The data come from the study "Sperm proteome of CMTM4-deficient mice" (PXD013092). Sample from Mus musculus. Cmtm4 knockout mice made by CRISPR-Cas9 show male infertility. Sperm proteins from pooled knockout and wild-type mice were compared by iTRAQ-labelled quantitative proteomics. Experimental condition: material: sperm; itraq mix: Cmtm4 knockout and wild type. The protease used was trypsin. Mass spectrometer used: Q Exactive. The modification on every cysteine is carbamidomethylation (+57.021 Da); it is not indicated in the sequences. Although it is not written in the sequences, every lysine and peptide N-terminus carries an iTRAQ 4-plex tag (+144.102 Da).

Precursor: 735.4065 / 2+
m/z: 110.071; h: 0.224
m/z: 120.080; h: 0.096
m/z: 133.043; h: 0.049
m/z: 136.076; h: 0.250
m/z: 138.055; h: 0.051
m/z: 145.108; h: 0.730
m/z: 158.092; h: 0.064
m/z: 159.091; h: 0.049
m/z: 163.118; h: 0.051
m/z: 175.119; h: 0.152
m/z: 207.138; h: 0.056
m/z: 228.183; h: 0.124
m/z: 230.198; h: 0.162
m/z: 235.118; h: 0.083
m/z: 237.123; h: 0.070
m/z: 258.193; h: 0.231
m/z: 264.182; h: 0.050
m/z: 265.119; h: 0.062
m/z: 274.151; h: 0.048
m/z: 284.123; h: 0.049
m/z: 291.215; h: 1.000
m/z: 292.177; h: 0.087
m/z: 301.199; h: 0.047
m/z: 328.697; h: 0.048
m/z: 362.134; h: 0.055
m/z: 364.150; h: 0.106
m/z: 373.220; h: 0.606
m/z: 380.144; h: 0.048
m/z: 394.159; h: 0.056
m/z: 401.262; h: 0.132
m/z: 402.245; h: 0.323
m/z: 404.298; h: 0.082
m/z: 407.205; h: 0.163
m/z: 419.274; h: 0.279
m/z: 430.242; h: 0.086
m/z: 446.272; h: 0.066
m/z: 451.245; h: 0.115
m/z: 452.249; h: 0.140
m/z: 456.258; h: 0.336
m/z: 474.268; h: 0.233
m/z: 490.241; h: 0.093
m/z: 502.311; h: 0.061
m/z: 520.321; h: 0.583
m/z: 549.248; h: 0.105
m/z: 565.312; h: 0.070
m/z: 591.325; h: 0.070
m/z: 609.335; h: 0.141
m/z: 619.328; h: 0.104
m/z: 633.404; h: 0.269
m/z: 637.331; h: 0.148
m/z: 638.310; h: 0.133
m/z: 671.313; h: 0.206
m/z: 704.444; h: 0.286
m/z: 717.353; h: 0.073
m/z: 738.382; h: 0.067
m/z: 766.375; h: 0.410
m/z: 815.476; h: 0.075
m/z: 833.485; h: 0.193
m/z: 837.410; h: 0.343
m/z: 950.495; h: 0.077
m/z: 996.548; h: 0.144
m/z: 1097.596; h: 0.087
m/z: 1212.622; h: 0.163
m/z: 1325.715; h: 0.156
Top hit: LDTYEALTQK (0.99)
Mods: only the fixed ones | Chemical formula: C60[13C]6H108N14[15N]2O21 | Monoisotopic mass: 1468.8017 Da | Error: -2.2 ppm | Cleavages seen: 9 of 9 | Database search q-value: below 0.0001 | Taxon: Mus musculus | Measured neutral mass: 1468.798 Da | Stretches of unproven order: none
Peak identities: 291.215 y1+ | 419.274 y2+ | 520.321 y3+ | 633.404 y4+ | 704.444 y5+ | 833.485 y6+ | 996.548 y7+ | 1097.596 y8+ | 1212.622 y9+ | 258.193 b1+ | 373.220 b2+ | 474.268 b3+ | 637.331 b4+ | 766.375 b5+ | 837.410 b6+ | 950.495 b7+ | 401.262 y2-H2O+ | 402.245 y2-NH3+ | 502.311 y3-H2O+ | 815.476 y6-H2O+ | 456.258 b3-H2O+ | 230.198 a1+ | 446.272 a3+ | 609.335 a4+ | 738.382 a5+ | 237.123 internal TY-CO | 265.119 internal TY | 362.134 internal DTY-H2O | 364.150 internal YEA | 380.144 internal DTY | 394.159 internal TYE | 136.076 Y immonium | 145.108 cleaved tag